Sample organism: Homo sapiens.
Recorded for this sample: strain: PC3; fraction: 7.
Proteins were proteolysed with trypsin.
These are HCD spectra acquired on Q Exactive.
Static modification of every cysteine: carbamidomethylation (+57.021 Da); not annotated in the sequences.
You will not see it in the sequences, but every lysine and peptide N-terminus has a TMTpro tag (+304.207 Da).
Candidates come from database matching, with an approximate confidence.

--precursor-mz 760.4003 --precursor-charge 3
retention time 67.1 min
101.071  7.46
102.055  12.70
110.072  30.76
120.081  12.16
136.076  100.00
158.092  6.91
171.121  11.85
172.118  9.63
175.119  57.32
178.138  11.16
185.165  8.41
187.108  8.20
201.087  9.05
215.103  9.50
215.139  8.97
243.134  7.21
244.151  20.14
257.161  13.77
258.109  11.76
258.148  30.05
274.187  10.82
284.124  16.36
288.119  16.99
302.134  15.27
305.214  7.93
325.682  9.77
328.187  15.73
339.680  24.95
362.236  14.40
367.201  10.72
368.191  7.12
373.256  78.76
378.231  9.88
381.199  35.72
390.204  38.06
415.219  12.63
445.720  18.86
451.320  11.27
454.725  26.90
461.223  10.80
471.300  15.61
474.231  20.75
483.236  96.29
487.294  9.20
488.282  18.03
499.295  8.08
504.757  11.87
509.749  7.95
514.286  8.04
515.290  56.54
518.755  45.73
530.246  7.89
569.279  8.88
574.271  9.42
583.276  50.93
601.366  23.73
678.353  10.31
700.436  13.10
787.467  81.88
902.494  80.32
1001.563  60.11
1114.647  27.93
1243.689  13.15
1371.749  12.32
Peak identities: imm Y at 136.08, b6++ at 483.24, y7 at 787.47, y8 at 902.49, y3 at 373.26, y9 at 1001.56, y1 at 175.12, b2 at 515.29, b8++ at 583.28, b7++ at 518.76, b4++ at 390.20, b4-H2O++ at 381.20, imm H at 110.07, b2++ at 258.15, y10 at 1114.65, b5++ at 454.73, b3++ at 339.68, y5 at 601.37, b6-H2O++ at 474.23, b5-H2O++ at 445.72, y4 at 488.28, internal-TEG at 288.12, internal-VDS-H2O at 284.12, internal-LVD at 328.19, internal-VDS at 302.13, b1 at 362.24, y2-NH3 at 257.16, y11 at 1243.69, y6 at 700.44, imm E at 102.06, internal-LVDS at 415.22, y13 at 1371.75, internal-EGA at 258.11, y2 at 274.19, b3 at 678.35, internal-VD at 215.10, b8-H2O++ at 574.27, a2 at 487.29, internal-AE at 201.09, internal-EL-CO at 215.14, internal-SV at 187.11, b7-H2O++ at 509.75, cleaved tag at 305.21, internal-EL at 243.13, y1-NH3 at 158.09
Top hit: GH[Oxidation]YTEGAELVDSVLDVVR (prob. 0.75)
Observed mass: 2278.179 Da